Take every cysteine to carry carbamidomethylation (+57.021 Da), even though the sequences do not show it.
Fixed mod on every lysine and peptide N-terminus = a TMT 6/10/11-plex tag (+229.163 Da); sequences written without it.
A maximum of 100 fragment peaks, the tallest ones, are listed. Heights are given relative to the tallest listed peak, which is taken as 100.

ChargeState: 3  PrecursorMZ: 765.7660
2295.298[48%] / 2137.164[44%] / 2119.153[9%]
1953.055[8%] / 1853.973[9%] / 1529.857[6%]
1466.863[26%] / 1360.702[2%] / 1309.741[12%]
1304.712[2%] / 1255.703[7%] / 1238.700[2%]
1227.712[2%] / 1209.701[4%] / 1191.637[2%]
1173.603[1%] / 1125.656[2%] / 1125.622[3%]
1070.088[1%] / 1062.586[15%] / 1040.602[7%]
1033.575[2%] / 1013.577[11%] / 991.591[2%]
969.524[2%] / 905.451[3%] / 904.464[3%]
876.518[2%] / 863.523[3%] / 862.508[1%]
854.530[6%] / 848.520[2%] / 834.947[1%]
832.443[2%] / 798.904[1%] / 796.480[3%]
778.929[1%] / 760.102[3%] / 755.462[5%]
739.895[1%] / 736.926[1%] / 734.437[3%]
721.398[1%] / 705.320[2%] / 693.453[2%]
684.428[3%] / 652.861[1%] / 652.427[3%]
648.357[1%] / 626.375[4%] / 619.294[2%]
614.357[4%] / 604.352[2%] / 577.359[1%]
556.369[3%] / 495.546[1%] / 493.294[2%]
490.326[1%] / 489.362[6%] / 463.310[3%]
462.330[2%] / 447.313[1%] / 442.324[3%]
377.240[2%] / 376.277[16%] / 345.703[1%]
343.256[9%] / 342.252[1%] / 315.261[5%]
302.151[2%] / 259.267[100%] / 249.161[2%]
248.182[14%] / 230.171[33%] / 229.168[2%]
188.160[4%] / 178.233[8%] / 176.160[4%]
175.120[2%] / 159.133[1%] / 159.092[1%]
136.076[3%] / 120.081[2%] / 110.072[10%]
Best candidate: LVNAGAVHLEPFGIYSK, carrying a sodium ion in place of a proton (+21.982 Da) at an undetermined site
Match probability: 90%
Runners-up: n/a
From protein: Methionine-binding lipoprotein MetQ (metQ, O32167); Protein positions: 103-119
Peak annotations: {"110.072": "imm. H", "120.081": "imm. F", "136.076": "imm. Y", "230.171": "intact tag", "302.151": "internal PFG", "315.261": "a1+", "343.256": "b1+", "376.277": "y1+", "442.324": "b2+", "463.310": "y2+", "556.369": "b3+", "626.375": "y3+", "652.861": "y9++", "684.428": "b5+", "755.462": "b6+", "760.102": "parent-NH3+++", "778.929": "b13++", "796.480": "y5+", "834.947": "y13++", "854.530": "b7+", "991.591": "b8+", "1040.602": "y7+", "1191.637": "y8+", "1227.712": "a10+", "1255.703": "b10+", "1304.712": "y9+", "1853.973": "y15+", "1953.055": "y16+", "2295.298": "parent+"}

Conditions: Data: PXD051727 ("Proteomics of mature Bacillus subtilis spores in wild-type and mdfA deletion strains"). Species sampled: Bacillus subtilis PY79. Spores lysed in 8 M urea, reduced with TCEP, alkylated with chloroacetamide, digested with LysC and trypsin, C18 desalted, TMT10plex labelled, high-pH reversed-phase fractionated into 8 fractions; nano-UPLC C18 with Orbitrap Fusion Lumos HCD data-dependent acquisition. Sample details: strain: PY79; material: mature spores; extract: high pH reversed-phase peptide fraction; fraction: 7. Digestion of the proteins employed trypsin.